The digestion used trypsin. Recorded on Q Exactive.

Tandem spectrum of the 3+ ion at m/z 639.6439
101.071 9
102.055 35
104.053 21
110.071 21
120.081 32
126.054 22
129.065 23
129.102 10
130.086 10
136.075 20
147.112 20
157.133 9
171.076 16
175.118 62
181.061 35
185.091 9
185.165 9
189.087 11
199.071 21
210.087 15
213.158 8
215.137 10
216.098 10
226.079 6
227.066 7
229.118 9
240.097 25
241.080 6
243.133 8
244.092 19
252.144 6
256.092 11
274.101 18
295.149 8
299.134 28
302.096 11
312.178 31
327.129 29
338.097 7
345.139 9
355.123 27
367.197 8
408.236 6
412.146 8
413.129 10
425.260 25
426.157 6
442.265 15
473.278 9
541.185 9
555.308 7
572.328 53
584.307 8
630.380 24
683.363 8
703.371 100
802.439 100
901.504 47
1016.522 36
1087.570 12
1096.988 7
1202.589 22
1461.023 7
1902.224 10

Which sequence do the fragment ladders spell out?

Precursor (3+) at m/z 639.6439: neutral mass 1915.910 Da.

y ladder from the C-terminus, baseline water + proton = 19.018:
y1 175.118: +156.100 = R
y2 312.178: +137.060 = H
y3 425.260: +113.082 = L/I
y4 572.328: +147.068 = F
y5 703.371: +131.043 = M
y6 802.439: +99.068 = V
y7 901.504: +99.065 = V
y8 1016.522: +115.018 = D
y9 1087.570: +71.048 = A
y10 1202.589: +115.019 = D
Delta mass, final y ion to intact peptide (MH+): 714.33 = residues left unassigned

b series from the N-terminal end, starting value H+ (1.007):
b(n) 274.101: +273.094 = a gap that could be S + W
b(n) 345.139: +71.038 = A

Across the two ladders, b 345.139 to the complement of y 1202.589: 370.20 = residues left unassigned

From these steps alone: <273.094>A<370.20>DADVVMFLHR. Leu and Ile weigh the same, so both are written L.

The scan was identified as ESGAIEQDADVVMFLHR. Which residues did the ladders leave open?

273.094: ESG, 273.096 by calculation
370.20: IEQ, 370.185 by calculation
Whole peptide: calculated 1915.910 Da, measured 1915.910.

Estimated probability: 99%
Labelled peaks: 101.071 imm(Q), 102.055 a1, 104.053 imm(M), 110.071 imm(H), 120.081 imm(F), 129.065 int(GA), 175.118 y1, 189.087 a2, 199.071 b2-18, 215.137 int(IE-28), 216.098 int(SGA), 243.133 int(IE), 244.092 int(QD), 256.092 b3-18, 274.101 b3, 295.149 y2-17, 302.096 int(DAD), 312.178 y2, 327.129 b4-18, 345.139 b4, 408.236 y3-17, 425.260 y3, 555.308 y4-17, 572.328 y4, 703.371 y5, 802.439 y6, 901.504 y7, 1016.522 y8, 1087.570 y9, 1202.589 y10